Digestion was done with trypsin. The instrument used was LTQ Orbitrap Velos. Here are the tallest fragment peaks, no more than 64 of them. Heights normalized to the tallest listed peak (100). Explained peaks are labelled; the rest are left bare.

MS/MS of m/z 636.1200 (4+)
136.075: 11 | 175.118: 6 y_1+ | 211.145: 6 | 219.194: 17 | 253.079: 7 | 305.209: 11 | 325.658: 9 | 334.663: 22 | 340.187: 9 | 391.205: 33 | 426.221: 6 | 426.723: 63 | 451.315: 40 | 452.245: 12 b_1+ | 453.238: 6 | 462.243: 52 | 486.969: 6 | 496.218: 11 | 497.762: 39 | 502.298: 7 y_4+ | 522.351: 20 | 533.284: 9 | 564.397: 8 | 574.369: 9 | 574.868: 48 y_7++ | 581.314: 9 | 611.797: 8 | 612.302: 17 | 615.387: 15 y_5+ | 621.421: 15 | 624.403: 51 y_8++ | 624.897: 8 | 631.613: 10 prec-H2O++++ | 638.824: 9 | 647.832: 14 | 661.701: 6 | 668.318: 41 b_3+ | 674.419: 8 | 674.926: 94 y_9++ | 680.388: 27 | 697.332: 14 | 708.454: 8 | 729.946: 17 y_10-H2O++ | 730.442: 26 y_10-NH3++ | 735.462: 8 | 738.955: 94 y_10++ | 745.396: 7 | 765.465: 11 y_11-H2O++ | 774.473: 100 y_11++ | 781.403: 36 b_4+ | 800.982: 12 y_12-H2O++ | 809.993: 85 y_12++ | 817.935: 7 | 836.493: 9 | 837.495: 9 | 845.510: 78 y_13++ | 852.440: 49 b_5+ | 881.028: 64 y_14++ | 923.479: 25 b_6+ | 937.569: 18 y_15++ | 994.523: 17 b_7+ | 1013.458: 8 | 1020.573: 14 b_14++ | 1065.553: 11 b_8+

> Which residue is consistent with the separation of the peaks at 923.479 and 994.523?
A difference of 71.044 is observed; it matches alanine (A), residue mass 71.037.

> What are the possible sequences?
#1 (+304.21)-M(+15.99)SELAAAAQTVTK(+304.21)LDVLR - confident

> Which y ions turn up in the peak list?
y1, y4, y5, y7, y8, y9, y10, y11, y12, y13, y14 and y15.

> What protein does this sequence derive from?
Uncharacterized protein (PHATRDRAFT_50598, B7GEM5), residues 917 to 934.

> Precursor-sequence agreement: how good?
Calculated m/z 636.1187 implies an error of +2.0 ppm.